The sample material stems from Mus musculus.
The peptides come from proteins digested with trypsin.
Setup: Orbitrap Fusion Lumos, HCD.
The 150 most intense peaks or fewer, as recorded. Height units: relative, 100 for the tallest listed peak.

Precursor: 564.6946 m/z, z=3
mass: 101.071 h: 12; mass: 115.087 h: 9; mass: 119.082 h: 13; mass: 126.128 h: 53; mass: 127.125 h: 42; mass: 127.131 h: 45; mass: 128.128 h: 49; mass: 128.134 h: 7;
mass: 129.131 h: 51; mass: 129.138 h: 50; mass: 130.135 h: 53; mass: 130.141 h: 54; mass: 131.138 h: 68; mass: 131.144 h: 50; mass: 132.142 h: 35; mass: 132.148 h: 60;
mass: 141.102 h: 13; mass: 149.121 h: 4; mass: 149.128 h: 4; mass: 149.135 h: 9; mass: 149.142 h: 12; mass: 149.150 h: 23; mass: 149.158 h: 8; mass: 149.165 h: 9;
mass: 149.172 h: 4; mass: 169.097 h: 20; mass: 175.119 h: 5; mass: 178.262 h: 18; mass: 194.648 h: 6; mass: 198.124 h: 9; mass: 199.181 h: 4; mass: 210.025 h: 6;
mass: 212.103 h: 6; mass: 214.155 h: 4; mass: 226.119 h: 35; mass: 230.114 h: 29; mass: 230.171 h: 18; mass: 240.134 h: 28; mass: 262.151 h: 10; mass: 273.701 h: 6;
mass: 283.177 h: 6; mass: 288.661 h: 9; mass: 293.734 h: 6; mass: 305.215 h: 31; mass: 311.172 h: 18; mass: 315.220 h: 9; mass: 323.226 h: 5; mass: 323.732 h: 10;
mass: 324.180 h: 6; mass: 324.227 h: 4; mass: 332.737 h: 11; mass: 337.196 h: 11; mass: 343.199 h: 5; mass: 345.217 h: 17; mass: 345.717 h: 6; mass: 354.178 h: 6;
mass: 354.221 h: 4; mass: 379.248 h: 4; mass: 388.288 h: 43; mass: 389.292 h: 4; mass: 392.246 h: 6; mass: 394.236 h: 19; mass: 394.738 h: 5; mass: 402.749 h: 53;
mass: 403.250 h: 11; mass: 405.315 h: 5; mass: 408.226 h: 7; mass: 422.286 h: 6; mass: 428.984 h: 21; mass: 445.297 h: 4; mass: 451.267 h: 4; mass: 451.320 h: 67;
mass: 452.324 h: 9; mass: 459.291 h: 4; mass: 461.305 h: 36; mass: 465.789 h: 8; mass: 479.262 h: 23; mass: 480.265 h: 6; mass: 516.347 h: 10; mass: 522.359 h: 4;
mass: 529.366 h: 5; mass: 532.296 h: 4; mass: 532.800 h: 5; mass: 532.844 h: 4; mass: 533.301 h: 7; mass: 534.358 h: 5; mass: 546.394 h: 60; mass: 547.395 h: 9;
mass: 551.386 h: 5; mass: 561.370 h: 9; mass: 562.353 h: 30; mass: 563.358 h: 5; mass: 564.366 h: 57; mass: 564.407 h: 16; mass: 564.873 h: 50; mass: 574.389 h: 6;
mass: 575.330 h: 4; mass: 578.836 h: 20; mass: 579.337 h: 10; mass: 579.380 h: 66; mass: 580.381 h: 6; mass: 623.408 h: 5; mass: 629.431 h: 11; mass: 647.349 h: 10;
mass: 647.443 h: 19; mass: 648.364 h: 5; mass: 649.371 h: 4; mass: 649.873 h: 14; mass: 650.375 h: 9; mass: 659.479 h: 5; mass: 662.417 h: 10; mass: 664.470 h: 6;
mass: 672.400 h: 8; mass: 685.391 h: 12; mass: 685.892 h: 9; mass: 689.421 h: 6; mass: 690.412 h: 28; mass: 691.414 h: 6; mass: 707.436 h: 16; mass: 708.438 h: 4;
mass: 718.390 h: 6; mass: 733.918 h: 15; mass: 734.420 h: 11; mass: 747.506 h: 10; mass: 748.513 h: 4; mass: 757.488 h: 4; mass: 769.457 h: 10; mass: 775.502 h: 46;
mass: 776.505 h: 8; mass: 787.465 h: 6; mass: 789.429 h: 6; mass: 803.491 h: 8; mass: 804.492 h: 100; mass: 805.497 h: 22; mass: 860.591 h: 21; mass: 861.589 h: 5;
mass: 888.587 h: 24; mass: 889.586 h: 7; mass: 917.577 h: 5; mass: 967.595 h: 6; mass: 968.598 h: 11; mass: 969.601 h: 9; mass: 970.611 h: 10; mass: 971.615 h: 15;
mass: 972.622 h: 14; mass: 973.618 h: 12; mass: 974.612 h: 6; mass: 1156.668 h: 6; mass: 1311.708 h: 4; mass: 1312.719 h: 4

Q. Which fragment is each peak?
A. 451.320 -> y1 | 579.380 -> y2 | 707.436 -> y3 | 354.221 -> y3^2 | 804.492 -> y4 | 402.749 -> y4^2 | 917.577 -> y5 | 459.291 -> y5^2 | 546.394 -> b2 | 273.701 -> b2^2 | 647.443 -> b3 | 775.502 -> b4 | 888.587 -> b5 | 561.370 -> y2-H2O | 562.353 -> y2-NH3 | 690.412 -> y3-NH3 | 787.465 -> y4-NH3 | 394.236 -> y4-NH3^2 | 529.366 -> b2-NH3 | 629.431 -> b3-H2O | 315.220 -> b3-H2O^2 | 757.488 -> b4-H2O | 379.248 -> b4-H2O^2 | 747.506 -> a4 | 860.591 -> a5 | 198.124 -> int PQ-CO | 212.103 -> int TQ-H2O | 226.119 -> int PQ | 230.114 -> int TQ | 343.199 -> int TQL | 354.178 -> int PQQ | 516.347 -> int K[TMTpro]T-H2O | 534.358 -> int K[TMTpro]T | 662.417 -> int K[TMTpro]TQ | 101.071 -> imm(Q) | 305.215 -> intact tag | 126.128 -> reporter ion | 127.125 -> reporter ion | 127.131 -> reporter ion | 128.128 -> reporter ion | 128.134 -> reporter ion | 129.131 -> reporter ion | 129.138 -> reporter ion | 130.135 -> reporter ion | 130.141 -> reporter ion | 131.138 -> reporter ion | 131.144 -> reporter ion | 132.142 -> reporter ion | 132.148 -> reporter ion | 394.738 -> y4-NH3^2+i | 403.250 -> y4^2+i | 452.324 -> y1+i | 547.395 -> b2+i | 563.358 -> y2-NH3+i | 580.381 -> y2+i | 691.414 -> y3-NH3+i | 708.438 -> y3+i | 748.513 -> a4+i | 776.505 -> b4+i | 805.497 -> y4+i | 861.589 -> a5+i | 889.586 -> b5+i

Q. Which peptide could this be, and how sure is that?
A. LK[TMTpro]TQLPQQK[TMTpro]
Chance of being right: 99%

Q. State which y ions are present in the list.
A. y1, y2, y3, y4 and y5.

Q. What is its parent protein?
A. Tripartite motif-containing protein 72 (Trim72, Q1XH17), residues 129 to 137.

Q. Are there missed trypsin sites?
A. 1 missed: after K2.

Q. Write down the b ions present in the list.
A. b2, b3, b4 and b5.